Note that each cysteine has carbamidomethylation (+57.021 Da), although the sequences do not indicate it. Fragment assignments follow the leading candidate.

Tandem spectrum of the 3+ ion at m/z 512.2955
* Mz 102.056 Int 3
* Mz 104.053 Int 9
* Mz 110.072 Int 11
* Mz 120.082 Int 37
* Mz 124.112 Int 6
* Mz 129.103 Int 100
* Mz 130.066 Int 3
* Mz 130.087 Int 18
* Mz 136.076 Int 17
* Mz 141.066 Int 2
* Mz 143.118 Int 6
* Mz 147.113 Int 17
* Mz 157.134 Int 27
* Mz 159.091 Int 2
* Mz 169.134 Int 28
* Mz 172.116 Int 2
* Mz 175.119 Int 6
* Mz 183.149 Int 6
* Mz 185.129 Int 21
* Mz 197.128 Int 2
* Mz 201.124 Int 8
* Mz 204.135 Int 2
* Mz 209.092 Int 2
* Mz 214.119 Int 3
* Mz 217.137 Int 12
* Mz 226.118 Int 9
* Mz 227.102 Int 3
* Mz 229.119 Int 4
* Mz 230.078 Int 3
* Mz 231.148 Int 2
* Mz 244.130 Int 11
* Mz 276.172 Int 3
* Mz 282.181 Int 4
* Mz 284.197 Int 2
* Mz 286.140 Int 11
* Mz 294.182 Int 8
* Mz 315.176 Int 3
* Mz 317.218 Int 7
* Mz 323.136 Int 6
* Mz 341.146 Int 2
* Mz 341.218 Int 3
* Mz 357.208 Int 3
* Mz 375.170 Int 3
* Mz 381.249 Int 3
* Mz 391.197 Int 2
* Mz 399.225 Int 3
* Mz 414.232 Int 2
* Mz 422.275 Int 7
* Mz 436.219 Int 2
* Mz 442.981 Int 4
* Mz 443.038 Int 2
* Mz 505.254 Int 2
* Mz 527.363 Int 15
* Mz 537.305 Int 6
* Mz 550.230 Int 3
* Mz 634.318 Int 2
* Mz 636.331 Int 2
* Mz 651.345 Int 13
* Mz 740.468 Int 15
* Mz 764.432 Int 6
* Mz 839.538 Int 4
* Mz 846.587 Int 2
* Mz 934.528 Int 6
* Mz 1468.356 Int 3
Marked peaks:
y1 +K	147.113
y2 +F	294.182
y3 +K	422.275
y4 +D	537.305
y5 +N	651.345
y6 +L	764.432
y8 +GL	934.528
y1-H2O	129.103
y1-NH3	130.087
y2-H2O	276.172
y5-NH3	634.318
a2	217.137
int. DLG	286.140
int. MKD	375.170
int. DKF	391.197
int. DLGL	399.225
M immonium	104.053
F immonium	120.082
Interpretation: IMKDLGLLNDKFK
Estimated confidence: almost certain, 99%
Modifications: none
Molecular formula: C70H119N17O19S
Precursor error: +3.8 ppm
Explained intensity: 49%
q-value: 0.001
Precursor neutral mass: 1533.865 Da
Stretches of unproven order: I1-L5, G6-L7
Probably co-isolated: ALVGGVPIAVK, 2+, precursor 512.33. Ions: b2 185.129, b3 284.197, y3 317.218, b4 341.218, y8 740.468, y9 839.538

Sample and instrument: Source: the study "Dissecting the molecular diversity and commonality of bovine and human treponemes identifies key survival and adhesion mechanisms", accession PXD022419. Conditions of this sample: material: cell pellet. Proteolysis was carried out with trypsin. Source instrument: Q Exactive.